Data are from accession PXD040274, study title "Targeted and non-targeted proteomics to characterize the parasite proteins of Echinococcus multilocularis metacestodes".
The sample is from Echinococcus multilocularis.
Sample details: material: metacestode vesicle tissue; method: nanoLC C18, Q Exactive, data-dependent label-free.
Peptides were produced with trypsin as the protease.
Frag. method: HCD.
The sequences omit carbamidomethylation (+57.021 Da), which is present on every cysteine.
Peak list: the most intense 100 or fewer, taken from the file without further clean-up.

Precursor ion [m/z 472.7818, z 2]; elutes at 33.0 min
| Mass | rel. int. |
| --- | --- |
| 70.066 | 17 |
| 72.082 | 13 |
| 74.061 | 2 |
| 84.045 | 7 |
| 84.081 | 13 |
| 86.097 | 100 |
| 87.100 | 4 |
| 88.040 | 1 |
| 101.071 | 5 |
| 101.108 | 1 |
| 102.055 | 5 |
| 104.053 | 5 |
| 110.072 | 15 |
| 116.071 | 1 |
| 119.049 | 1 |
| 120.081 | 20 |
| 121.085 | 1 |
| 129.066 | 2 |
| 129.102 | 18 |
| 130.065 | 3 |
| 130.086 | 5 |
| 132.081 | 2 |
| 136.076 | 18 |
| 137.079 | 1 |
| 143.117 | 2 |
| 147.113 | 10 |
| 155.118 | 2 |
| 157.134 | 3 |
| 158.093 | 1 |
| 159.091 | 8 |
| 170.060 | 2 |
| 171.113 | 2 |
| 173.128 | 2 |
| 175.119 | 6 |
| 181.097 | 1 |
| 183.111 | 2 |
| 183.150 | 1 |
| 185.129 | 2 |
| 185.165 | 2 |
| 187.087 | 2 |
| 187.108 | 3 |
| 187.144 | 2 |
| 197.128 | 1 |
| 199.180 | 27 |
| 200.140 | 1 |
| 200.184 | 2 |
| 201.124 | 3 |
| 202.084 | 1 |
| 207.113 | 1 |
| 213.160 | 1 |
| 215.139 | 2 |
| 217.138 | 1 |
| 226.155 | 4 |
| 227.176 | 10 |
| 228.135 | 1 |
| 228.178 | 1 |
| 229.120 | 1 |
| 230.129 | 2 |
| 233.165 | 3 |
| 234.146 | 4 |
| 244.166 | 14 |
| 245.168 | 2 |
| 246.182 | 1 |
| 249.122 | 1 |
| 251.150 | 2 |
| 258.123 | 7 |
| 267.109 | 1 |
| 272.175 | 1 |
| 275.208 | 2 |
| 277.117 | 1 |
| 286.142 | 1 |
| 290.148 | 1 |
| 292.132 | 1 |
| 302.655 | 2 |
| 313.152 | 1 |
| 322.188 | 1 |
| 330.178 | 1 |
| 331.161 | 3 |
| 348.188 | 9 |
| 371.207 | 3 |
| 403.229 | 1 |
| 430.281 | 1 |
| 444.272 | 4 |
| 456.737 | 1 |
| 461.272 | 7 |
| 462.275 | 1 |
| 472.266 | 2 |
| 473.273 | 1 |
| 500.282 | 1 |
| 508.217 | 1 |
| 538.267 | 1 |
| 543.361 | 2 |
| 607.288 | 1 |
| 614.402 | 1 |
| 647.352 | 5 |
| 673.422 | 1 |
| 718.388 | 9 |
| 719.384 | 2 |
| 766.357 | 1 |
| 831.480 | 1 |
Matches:
  LLAWLNSK (confidence 0.99)
Formula: C45H73N11O11
Cleavages seen: 7 of 7
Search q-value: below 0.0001
Source protein: Filamin (EmuJ_000716400, A0A068YBP2)
Residues: 245-252
Observed mass: 943.549 Da
Assignments: 84.081 = imm. K-NH3, 86.097 = imm. L/I, 87.100 = imm. L/I M+1, 101.108 = imm. K, 129.102 = y1-H2O, 130.086 = y1-NH3, 147.113 = y1, 157.134 = internal LA-CO, 159.091 = imm. W, 185.129 = internal LA, 199.180 = a2, 200.140 = internal LN-CO, 200.184 = a2 M+1, 202.084 = internal NS, 227.176 = b2, 228.135 = internal LN, 228.178 = b2 M+1, 230.129 = internal AW-CO, 234.146 = y2, 258.123 = internal AW, 330.178 = y3-H2O, 331.161 = y3-NH3, 348.188 = y3, 371.207 = internal LAW, 461.272 = y4, 462.275 = y4 M+1, 647.352 = y5, 718.388 = y6, 719.384 = y6 M+1, 831.480 = y7